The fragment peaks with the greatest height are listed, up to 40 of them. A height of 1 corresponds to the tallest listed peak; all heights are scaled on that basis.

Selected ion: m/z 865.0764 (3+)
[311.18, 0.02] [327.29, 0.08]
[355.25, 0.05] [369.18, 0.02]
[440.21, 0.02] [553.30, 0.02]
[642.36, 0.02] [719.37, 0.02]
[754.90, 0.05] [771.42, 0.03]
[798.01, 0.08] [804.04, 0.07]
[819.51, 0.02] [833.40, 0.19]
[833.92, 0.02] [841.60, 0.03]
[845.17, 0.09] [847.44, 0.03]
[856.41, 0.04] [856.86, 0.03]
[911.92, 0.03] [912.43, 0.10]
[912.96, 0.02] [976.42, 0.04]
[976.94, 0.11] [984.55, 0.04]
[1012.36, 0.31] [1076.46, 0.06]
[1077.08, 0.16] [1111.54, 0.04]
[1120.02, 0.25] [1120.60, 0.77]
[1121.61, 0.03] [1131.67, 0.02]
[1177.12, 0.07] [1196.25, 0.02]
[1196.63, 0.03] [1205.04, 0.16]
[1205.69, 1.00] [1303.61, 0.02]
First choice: AIGLSEAEWEAAEEQEKEDFIAK
Confidence: 0.90
Mods: none
Elemental formula: C114H173N27O42
Mass error: -6.1 ppm
Matched intensity: 34%
Bond coverage: 7 of 22
Source protein: J domain-containing protein (AB1Y20_016849, A0AB34IDJ8)
Location: 284-306
Observed mass: 2592.207 Da
Labelled peaks: 912.43 is y15²⁺; 976.94 is y16²⁺; 1012.36 is y17²⁺; 1076.46 is y18²⁺; 1120.02 is y19²⁺; 1205.04 is y21²⁺; 804.04 is y21³⁺; 841.60 is y22³⁺; 355.25 is b4; 642.36 is b7; 771.42 is b8; 833.40 is y7-NH3; 327.29 is a4

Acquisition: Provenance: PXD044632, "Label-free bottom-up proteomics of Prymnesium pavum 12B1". The sample comes from Prymnesium parvum. The sample: strain: 12B1; material: lyophilized cell pellet; extract: tryptic peptides (urea/SDS lysate). Protease used: trypsin. Acquisition details: instrument Orbitrap Fusion, fragmentation CID. Low-resolution MS/MS; allow 0.5 m/z on fragment masses.